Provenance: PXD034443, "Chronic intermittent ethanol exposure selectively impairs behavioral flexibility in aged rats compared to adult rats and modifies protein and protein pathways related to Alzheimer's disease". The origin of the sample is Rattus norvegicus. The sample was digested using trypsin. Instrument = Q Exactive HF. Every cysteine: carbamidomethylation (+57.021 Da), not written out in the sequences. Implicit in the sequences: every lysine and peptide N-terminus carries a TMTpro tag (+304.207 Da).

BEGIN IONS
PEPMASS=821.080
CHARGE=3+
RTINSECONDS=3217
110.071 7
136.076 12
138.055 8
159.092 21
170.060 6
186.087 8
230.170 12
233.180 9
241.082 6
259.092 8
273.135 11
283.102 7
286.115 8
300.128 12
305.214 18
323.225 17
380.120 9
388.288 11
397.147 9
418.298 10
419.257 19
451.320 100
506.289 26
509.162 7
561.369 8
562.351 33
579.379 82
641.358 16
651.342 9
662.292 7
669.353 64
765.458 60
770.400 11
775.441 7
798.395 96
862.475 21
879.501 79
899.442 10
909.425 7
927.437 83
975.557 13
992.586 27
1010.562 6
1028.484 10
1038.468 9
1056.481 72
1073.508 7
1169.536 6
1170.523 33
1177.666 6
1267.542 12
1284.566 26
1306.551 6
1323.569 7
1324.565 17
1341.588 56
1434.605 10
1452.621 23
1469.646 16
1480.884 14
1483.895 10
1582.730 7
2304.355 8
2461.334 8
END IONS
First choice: NSYEEENNGQINWQK (high, 99%)
PTMs: only the fixed ones; Elemental formula: C94[13C]14H163N25[15N]4O36; Monoisotopic mass: 2460.2167 Da; Intensity explained: 84%; Backbone bonds with an ion: 14 of 14; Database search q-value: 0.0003; Source protein: Exonuclease 3'-5' domain-containing protein 2 (Exd2, B2GUW4)
Peaks accounted for:
y1 451.320
b4 798.395
b5 927.437
y2 579.379
y4 879.501
b6 1056.481
b3 669.353
y3 765.458
b9 1341.588
b7 1170.523
y2-17 562.351
y5 992.586
b2 506.289
b8 1284.566
b10-17 1452.621
Imm-W 159.092
y4-17 862.475
b1 419.257
cleaved tag 305.214
b9-17 1324.565
b10 1469.646
a3 641.358
y5-17 975.557
b8-17 1267.542
int NGQ 300.128
Imm-Y 136.076
a4 770.400
a5 899.442
a6 1028.484
b6-18 1038.468
b3-18 651.342
y2-18 561.369
int EE 259.092
int GQ 186.087
int NNG 286.115
b5-18 909.425
b11 1582.730
b9-18 1323.569
int EE-18 241.082
y7 1177.666